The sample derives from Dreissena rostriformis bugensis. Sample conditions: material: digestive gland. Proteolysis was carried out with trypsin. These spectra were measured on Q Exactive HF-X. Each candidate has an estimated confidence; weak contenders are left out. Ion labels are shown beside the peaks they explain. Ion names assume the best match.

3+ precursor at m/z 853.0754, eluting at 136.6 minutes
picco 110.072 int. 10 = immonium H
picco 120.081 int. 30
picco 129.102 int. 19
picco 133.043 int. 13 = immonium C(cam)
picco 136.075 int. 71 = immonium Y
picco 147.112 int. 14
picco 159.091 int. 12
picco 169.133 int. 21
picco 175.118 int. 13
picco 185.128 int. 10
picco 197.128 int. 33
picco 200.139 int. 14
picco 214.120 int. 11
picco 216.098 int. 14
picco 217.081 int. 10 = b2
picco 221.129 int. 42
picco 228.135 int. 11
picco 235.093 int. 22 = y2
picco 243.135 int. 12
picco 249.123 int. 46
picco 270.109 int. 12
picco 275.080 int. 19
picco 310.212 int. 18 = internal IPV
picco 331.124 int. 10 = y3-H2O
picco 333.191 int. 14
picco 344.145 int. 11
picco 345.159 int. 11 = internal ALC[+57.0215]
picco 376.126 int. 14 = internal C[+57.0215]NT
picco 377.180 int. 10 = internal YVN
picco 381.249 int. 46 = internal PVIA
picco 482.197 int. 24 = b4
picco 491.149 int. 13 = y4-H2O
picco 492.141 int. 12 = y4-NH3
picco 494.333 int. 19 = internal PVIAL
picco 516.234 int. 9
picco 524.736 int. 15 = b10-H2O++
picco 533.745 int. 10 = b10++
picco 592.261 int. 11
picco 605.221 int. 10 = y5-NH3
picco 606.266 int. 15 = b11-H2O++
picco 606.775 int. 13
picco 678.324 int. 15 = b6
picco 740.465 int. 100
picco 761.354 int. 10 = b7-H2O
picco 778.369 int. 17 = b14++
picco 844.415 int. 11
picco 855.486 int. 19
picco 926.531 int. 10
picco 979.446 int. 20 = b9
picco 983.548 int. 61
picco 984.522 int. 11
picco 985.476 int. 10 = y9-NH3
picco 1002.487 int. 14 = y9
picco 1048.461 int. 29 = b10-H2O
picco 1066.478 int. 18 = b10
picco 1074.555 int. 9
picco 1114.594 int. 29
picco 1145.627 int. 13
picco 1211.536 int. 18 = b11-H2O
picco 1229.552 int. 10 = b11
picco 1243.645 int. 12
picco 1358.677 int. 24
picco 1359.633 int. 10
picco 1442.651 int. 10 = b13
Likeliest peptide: TDHQPVTEASYVNIPVIALC[+57.0215]NTD
Certainty: probable
Modified residues: carbamidomethylation on C20; Chemical formula: C110H173N29O39S; Monoisotopic mass: 2556.2166 Da; Matched intensity: 43%; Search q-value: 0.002; From protein: Small ribosomal subunit protein uS2 (DPMN_026449, A0A9D4REK5); Termini: one end was not made by the enzyme; Residues whose order the peaks leave open: T1-D2, H3-Q4, P5-V6, T7-A9, V12-N13, P15-N21, T22-D23